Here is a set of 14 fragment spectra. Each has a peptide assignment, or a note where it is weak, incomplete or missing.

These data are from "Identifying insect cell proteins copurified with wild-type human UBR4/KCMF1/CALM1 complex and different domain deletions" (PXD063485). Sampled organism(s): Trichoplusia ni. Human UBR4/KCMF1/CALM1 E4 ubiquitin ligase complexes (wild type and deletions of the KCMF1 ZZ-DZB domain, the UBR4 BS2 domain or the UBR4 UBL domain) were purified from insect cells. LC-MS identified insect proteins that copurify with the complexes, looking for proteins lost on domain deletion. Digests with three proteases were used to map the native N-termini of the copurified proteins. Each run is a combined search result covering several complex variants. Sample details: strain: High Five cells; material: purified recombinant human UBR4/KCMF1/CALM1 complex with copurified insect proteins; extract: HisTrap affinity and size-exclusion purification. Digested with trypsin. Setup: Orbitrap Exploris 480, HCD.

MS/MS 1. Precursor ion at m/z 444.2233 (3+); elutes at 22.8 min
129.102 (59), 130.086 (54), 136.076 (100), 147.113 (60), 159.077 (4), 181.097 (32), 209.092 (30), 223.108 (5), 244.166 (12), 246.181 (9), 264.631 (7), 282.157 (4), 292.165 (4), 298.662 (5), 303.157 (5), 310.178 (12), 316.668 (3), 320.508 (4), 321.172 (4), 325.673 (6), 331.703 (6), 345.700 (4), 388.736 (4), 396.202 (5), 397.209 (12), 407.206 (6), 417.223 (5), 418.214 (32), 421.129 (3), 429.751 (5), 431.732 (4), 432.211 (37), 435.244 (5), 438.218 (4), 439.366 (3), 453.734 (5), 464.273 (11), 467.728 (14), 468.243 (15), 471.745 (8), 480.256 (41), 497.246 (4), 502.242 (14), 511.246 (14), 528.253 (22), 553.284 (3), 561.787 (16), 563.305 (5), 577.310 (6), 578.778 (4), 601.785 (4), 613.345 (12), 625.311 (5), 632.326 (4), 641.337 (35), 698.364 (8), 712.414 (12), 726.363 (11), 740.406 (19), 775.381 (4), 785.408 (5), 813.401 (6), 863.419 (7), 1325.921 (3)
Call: [-18.0106]-EPYPRTHASYK
Confidence: moderate, 75%
Other possibilities: something else (very low, 25%)
Labelled peaks: 147.113 y1, 310.178 y2, 397.209 y3, 468.243 y4, 303.157 y5(2+), 431.732 y7(2+), 480.256 y8(2+), 320.508 y8(3+), 561.787 y9(2+), 209.092 b2, 625.311 b5, 726.363 b6, 863.419 b7, 432.211 b7(2+), 467.728 b8(2+), 511.246 b9(2+), 129.102 y1-H2O, 130.086 y1-NH3, 292.165 y2-H2O, 471.745 y8-NH3(2+), 553.284 y9-NH3(2+), 502.242 b9-H2O(2+), 181.097 a2, 698.364 a6, 438.218 precursor-H2O(3+), 159.077 internal AS, 417.223 internal YPR, 563.305 internal PRTHA, 136.076 imm. Y

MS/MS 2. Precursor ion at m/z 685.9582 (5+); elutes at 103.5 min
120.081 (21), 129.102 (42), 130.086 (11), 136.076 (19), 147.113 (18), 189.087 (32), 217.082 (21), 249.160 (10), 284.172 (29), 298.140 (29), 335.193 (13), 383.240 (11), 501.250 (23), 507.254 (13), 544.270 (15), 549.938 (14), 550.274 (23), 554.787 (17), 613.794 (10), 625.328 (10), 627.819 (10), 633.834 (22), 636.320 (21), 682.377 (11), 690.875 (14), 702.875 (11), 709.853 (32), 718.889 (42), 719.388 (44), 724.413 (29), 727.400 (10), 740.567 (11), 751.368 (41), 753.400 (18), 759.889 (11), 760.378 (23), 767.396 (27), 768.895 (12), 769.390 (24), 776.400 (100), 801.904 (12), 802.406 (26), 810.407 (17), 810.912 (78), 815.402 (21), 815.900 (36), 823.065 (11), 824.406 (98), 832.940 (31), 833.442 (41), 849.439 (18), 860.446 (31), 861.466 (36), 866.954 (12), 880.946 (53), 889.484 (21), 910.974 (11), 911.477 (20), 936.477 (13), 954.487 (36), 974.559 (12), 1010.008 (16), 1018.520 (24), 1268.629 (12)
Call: KFPQRQAHDYFTQLLDGLEYLHGQGVVHK with an M+1 precursor
Confidence: very high, 99%
Labelled peaks: 147.113 y1, 284.172 y2, 383.240 y3, 724.413 y7, 861.466 y8, 974.559 y9, 633.834 y11(2+), 718.889 y13(2+), 776.400 y14(2+), 832.940 y15(2+), 889.484 y16(2+), 554.787 b9(2+), 636.320 b10(2+), 709.853 b11(2+), 760.378 b12(2+), 507.254 b12(3+), 824.406 b13(2+), 549.938 b13(3+), 880.946 b14(2+), 625.328 b15(3+), 129.102 y1-H2O, 130.086 y1-NH3, 767.396 y14-H2O(2+), 751.368 b12-H2O(2+), 815.402 b13-H2O(2+), 815.900 b13-NH3(2+), 120.081 imm. F, 136.076 imm. Y, 550.274 b13(3+) iso1, 719.388 y13(2+) iso1, 833.442 y15(2+) iso1

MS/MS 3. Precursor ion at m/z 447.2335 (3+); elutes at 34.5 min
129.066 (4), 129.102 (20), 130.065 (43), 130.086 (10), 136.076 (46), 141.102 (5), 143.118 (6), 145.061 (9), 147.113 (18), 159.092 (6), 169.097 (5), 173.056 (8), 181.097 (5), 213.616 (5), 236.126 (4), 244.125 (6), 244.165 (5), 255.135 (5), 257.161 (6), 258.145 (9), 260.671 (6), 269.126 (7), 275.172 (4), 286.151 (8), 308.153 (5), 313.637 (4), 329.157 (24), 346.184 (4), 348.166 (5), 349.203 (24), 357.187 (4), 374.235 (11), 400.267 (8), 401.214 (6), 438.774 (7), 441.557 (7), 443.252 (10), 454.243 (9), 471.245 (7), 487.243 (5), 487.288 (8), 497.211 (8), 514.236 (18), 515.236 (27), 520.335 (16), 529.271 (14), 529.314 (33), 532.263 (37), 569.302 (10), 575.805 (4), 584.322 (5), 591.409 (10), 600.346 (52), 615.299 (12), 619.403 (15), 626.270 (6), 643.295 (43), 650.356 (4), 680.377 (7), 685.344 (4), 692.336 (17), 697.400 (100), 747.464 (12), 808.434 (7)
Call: [+43.0058]-ERWQPAERPK
Confidence: moderate, 80%
Other possibilities: something else (very low, 20%)
Labelled peaks: 147.113 y1, 244.165 y2, 400.267 y3, 529.314 y4, 600.346 y5, 697.400 y6, 349.203 y6(2+), 584.322 y9(2+), 173.056 b1, 329.157 b2, 515.236 b3, 643.295 b4, 129.102 y1-H2O, 130.086 y1-NH3, 680.377 y6-NH3, 808.434 y7-NH3, 575.805 y9-NH3(2+), 626.270 b4-NH3, 313.637 b4-NH3(2+), 145.061 a1, 487.243 a3, 615.299 a4, 441.557 precursor-NH3(3+), 141.102 internal PA-CO, 169.097 internal PA, 286.151 internal ER, 357.187 internal AER, 454.243 internal PAER, 471.245 internal RWQ, 159.092 imm. W

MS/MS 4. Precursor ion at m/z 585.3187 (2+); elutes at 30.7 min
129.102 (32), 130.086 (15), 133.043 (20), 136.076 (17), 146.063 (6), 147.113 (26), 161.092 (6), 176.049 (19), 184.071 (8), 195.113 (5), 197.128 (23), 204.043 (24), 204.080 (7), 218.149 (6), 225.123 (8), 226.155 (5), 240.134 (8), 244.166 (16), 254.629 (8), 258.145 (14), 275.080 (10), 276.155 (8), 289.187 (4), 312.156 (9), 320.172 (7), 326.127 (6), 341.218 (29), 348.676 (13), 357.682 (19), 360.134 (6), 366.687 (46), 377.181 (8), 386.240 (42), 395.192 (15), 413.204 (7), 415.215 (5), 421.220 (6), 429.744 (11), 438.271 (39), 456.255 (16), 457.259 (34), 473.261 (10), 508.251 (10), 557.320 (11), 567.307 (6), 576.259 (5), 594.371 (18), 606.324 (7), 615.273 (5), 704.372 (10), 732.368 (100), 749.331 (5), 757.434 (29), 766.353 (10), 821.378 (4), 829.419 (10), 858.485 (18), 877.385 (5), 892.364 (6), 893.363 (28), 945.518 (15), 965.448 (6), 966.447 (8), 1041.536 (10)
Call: [-18.0106]-ELSTYRPPPK
Confidence: moderate, 75%
Other possibilities: something else (very low, 25%)
Labelled peaks: 147.113 y1, 244.166 y2, 341.218 y3, 438.271 y4, 594.371 y5, 757.434 y6, 858.485 y7, 429.744 y7(2+), 945.518 y8, 473.261 y8(2+), 225.123 b2, 312.156 b3, 413.204 b4, 732.368 b6, 366.687 b6(2+), 829.419 b7, 415.215 b7(2+), 129.102 y1-H2O, 130.086 y1-NH3, 226.155 y2-H2O, 395.192 b4-H2O, 357.682 b6-H2O(2+), 197.128 a2, 704.372 a6, 195.113 internal PP, 320.172 internal YR, 421.220 internal TYR, 508.251 internal STYR, 136.076 imm. Y

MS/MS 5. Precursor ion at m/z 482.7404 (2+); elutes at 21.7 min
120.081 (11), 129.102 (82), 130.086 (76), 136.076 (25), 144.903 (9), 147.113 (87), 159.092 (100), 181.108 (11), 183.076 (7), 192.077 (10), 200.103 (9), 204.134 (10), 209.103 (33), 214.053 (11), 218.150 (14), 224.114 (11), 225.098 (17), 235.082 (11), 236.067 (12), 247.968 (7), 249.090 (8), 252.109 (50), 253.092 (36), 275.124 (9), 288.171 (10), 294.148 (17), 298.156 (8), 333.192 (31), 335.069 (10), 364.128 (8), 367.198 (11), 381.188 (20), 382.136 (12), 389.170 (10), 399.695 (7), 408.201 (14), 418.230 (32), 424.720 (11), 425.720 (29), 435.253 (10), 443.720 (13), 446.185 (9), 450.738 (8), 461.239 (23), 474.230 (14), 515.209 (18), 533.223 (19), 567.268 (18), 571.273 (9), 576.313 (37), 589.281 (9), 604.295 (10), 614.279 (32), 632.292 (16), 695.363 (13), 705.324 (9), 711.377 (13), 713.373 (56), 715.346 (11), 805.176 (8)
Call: [+43.0058]-AHHGSVWK
Confidence: high, 90%
Labelled peaks: 147.113 y1, 333.192 y2, 576.313 y5, 713.373 y6, 425.720 y7(2+), 252.109 b2, 389.170 b3, 446.185 b4, 533.223 b5, 632.292 b6, 129.102 y1-H2O, 130.086 y1-NH3, 695.363 y6-H2O, 515.209 b5-H2O, 614.279 b6-H2O, 224.114 a2, 604.295 a6, 474.230 precursor-NH3(2+), 275.124 internal HH, 381.188 internal HGSV, 159.092 imm. W

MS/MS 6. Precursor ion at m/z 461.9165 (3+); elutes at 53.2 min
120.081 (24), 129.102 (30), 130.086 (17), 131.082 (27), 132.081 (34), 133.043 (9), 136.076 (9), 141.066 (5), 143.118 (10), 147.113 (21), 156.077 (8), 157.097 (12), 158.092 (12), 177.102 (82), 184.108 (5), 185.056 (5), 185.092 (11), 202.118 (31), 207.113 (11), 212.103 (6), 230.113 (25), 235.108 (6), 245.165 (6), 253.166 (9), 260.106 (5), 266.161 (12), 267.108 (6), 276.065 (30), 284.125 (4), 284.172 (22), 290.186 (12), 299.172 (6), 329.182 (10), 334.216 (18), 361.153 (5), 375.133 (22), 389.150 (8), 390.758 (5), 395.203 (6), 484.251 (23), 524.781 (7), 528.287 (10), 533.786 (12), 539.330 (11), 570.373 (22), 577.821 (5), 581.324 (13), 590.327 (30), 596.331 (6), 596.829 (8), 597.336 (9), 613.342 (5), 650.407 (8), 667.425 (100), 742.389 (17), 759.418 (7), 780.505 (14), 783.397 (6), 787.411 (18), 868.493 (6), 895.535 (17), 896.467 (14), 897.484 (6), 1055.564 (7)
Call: [+57.0215]-FLRPSELAEHK
Confidence: moderate, 75%
Other possibilities: something else (very low, 25%)
Labelled peaks: 147.113 y1, 284.172 y2, 207.113 y3(2+), 484.251 y4, 597.336 y5, 299.172 y5(2+), 533.786 y9(2+), 590.327 y10(2+), 787.411 b6, 129.102 y1-H2O, 130.086 y1-NH3, 266.161 y2-H2O, 395.203 y3-H2O, 524.781 y9-H2O(2+), 581.324 y10-H2O(2+), 177.102 a1, 290.186 a2, 759.418 a6, 120.081 imm. F

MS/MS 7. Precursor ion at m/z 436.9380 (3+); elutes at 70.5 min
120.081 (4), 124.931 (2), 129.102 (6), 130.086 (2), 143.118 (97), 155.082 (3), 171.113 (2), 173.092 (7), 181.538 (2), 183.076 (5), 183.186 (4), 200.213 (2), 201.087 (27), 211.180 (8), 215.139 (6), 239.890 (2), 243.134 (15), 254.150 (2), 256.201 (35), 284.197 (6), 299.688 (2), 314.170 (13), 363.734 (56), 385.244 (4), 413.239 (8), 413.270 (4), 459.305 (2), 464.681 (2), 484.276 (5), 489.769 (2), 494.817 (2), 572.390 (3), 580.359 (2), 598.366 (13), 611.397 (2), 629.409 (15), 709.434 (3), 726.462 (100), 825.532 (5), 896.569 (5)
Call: [+57.0215]-LLEAVPGIRVGK
Confidence: low, 60%
Other possibilities: something else (low, 40%)
Labelled peaks: 459.305 y4, 572.390 y5, 629.409 y6, 726.462 y7, 363.734 y7(2+), 825.532 y8, 413.270 y8(2+), 896.569 y9, 171.113 b1, 284.197 b2, 413.239 b3, 484.276 b4, 129.102 y1-H2O, 130.086 y1-NH3, 709.434 y7-NH3, 143.118 a1, 256.201 a2, 385.244 a3, 155.082 internal PG, 173.092 internal EA-CO, 183.076 internal EA-H2O, 201.087 internal EA, 215.139 internal LE-CO, 243.134 internal LE, 254.150 internal VPG, 314.170 internal LEA, 580.359 internal PGIRVG

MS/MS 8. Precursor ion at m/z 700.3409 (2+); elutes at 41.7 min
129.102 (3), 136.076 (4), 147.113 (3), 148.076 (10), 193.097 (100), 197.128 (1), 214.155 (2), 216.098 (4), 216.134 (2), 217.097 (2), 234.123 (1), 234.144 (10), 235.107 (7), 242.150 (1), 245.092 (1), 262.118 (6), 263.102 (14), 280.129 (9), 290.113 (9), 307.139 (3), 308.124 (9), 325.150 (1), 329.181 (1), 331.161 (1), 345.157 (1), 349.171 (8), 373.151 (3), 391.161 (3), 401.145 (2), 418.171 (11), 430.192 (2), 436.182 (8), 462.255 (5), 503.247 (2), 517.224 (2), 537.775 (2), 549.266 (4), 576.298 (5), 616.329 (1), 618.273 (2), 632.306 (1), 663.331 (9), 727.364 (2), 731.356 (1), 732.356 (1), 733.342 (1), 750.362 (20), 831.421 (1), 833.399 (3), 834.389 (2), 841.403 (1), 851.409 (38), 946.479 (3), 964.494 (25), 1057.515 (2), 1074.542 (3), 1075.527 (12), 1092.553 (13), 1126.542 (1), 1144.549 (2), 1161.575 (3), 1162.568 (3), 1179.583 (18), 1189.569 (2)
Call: [+57.0215]-YSQLTSSNLDSK
Confidence: low, 60%
Other possibilities: something else (low, 40%)
Labelled peaks: 147.113 y1, 234.144 y2, 349.171 y3, 462.255 y4, 576.298 y5, 663.331 y6, 750.362 y7, 851.409 y8, 964.494 y9, 1092.553 y10, 1179.583 y11, 308.124 b2, 436.182 b3, 549.266 b4, 129.102 y1-H2O, 216.134 y2-H2O, 331.161 y3-H2O, 732.356 y7-H2O, 733.342 y7-NH3, 833.399 y8-H2O, 834.389 y8-NH3, 946.479 y9-H2O, 1074.542 y10-H2O, 1075.527 y10-NH3, 537.775 y10-H2O(2+), 1161.575 y11-H2O, 1162.568 y11-NH3, 290.113 b2-H2O, 418.171 b3-H2O, 632.306 b5-H2O, 193.097 a1, 280.129 a2, 214.155 internal QL-CO, 216.098 internal SQ, 242.150 internal QL, 329.181 internal SQL, 430.192 internal SNLD, 136.076 imm. Y

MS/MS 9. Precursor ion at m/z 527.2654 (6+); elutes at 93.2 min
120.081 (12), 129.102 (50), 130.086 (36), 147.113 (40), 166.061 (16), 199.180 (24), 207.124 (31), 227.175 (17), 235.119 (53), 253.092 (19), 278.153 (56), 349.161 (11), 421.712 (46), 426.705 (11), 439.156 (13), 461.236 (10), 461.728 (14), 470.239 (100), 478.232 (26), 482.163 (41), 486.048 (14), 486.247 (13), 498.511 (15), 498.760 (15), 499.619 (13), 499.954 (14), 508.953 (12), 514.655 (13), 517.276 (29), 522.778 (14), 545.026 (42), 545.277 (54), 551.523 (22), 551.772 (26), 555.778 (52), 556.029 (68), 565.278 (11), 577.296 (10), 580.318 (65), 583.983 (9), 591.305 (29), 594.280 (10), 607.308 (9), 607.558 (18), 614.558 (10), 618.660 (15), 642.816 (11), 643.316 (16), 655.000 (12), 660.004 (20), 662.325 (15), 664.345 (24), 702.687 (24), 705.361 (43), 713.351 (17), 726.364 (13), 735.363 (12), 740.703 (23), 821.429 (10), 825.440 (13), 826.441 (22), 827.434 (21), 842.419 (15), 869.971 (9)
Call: [+43.0058]-ADHDLRALHDLLRDSPHVDPHNLAEMK
Confidence: very low, 35%
Other possibilities: something else (moderate, 65%)
Labelled peaks: 147.113 y1, 278.153 y2, 478.232 y4, 705.361 y6, 842.419 y7, 421.712 y7(2+), 470.239 y8(2+), 482.163 b4, 594.280 b10(2+), 591.305 b15(3+), 740.703 b19(3+), 129.102 y1-H2O, 130.086 y1-NH3, 461.236 y8-H2O(2+), 461.728 y8-NH3(2+), 349.161 internal PHN, 662.325 internal PHNLAE

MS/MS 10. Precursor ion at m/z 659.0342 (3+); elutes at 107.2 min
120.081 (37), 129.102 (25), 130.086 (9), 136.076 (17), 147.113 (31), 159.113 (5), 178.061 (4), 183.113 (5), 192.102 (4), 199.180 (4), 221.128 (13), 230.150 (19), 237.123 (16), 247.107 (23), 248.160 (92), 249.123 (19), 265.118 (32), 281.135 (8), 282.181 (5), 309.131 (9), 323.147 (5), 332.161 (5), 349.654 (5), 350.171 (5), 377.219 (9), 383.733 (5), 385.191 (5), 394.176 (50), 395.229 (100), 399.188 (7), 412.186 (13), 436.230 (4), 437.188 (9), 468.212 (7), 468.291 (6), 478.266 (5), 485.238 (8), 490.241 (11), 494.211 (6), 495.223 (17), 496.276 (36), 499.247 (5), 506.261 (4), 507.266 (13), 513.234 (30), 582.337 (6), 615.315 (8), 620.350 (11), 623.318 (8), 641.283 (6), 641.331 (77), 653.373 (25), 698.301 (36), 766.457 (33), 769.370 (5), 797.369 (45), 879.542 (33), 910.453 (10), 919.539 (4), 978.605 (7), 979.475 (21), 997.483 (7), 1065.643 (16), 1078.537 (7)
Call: unassigned

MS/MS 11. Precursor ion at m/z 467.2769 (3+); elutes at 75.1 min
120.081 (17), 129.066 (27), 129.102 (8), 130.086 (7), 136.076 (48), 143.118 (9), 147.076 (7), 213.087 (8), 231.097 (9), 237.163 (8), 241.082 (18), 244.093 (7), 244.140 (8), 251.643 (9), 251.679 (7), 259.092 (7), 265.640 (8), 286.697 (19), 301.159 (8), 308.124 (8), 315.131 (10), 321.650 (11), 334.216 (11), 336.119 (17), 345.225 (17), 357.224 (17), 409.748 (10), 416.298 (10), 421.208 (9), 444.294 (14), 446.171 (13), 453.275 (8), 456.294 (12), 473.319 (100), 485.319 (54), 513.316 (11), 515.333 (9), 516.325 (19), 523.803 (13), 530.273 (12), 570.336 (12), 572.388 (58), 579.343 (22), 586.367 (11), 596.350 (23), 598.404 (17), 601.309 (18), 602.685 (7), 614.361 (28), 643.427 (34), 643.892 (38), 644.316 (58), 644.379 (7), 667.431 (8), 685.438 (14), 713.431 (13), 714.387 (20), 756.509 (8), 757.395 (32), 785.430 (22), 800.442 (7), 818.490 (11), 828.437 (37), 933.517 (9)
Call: [+43.0058]-APRFELAVGLRK
Confidence: very low, 25%
Other possibilities: something else (moderate, 75%)
Labelled peaks: 416.298 y3, 473.319 y4, 237.163 y4(2+), 572.388 y5, 286.697 y5(2+), 643.427 y6, 756.509 y7, 644.316 b5, 757.395 b6, 828.437 b7, 129.102 y1-H2O, 130.086 y1-NH3, 456.294 y4-NH3, 800.442 a7, 530.273 internal PRFE, 120.081 imm. F

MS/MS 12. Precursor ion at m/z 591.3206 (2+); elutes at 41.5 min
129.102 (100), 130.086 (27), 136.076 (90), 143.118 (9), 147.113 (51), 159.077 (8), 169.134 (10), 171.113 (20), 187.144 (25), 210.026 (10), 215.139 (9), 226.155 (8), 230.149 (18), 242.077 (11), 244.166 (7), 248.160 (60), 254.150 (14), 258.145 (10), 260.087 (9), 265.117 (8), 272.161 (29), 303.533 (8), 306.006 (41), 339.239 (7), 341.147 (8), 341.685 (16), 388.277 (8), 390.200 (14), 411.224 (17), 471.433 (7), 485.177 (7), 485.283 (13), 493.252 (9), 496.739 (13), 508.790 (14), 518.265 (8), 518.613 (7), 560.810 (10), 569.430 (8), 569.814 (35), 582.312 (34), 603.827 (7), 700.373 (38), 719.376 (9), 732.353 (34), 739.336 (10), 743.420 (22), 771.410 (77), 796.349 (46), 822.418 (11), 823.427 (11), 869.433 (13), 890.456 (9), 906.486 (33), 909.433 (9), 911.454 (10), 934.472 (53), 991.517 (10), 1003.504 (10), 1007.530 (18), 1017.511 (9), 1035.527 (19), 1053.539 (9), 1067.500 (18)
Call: [+43.0058]-LRTASQAYTK
Confidence: moderate, 75%
Other possibilities: something else (very low, 25%)
Labelled peaks: 147.113 y1, 248.160 y2, 411.224 y3, 869.433 y8, 485.283 b4, 700.373 b6, 771.410 b7, 934.472 b8, 1035.527 b9, 518.265 b9(2+), 130.086 y1-NH3, 230.149 y2-H2O, 1007.530 y9-H2O, 341.685 b6-H2O(2+), 1017.511 b9-H2O, 129.102 a1, 743.420 a7, 582.312 precursor-H2O(2+), 159.077 internal AS, 265.117 internal YT, 136.076 imm. Y

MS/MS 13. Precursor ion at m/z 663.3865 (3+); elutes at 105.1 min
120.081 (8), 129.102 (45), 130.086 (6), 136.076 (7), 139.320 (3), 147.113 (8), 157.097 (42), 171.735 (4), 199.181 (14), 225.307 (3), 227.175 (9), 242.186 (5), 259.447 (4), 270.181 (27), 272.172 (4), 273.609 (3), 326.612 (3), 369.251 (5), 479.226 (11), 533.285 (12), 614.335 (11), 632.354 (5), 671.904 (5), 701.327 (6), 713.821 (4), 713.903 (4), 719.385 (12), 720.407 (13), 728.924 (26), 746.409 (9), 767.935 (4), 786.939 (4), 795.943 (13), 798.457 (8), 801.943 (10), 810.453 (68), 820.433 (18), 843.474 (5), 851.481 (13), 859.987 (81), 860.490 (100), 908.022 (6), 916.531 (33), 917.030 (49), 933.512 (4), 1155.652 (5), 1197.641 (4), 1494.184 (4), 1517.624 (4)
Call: [+43.0058]-LIVYNVAPIRRAADVFK
Confidence: low, 40%
Other possibilities: something else (low, 60%)
Labelled peaks: 147.113 y1, 671.904 y12(2+), 728.924 y13(2+), 810.453 y14(2+), 859.987 y15(2+), 916.531 y16(2+), 157.097 b1, 270.181 b2, 369.251 b3, 798.457 b14(2+), 130.086 y1-NH3, 1155.652 y10-NH3, 720.407 y13-NH3(2+), 801.943 y14-NH3(2+), 851.481 y15-NH3(2+), 908.022 y16-NH3(2+), 129.102 a1, 242.186 a2, 120.081 imm. F, 136.076 imm. Y, 860.490 y15(2+) iso1, 917.030 y16(2+) iso1

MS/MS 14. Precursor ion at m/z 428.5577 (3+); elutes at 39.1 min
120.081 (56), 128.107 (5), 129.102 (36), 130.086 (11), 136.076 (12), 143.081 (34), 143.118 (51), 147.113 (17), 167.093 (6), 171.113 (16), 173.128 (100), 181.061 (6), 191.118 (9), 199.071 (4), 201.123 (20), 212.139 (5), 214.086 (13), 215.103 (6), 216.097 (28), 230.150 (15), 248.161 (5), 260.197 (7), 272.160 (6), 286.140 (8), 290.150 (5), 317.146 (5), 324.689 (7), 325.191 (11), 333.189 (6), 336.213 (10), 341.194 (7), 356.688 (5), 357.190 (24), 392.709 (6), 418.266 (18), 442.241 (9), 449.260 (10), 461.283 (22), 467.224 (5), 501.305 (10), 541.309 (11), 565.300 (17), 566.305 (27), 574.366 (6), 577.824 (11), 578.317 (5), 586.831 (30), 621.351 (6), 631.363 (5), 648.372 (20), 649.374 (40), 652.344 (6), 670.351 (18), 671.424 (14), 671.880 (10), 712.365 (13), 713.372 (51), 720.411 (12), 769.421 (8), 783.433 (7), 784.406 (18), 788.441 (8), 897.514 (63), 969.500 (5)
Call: SQVDALEVTH[+57.0215]K
Confidence: low, 40%
Other possibilities: something else (low, 60%)
Labelled peaks: 147.113 y1, 341.194 y2, 442.241 y3, 541.309 y4, 670.351 y5, 783.433 y6, 969.500 y8, 216.097 b2, 129.102 y1-H2O, 130.086 y1-NH3, 652.344 y5-H2O, 199.071 b2-NH3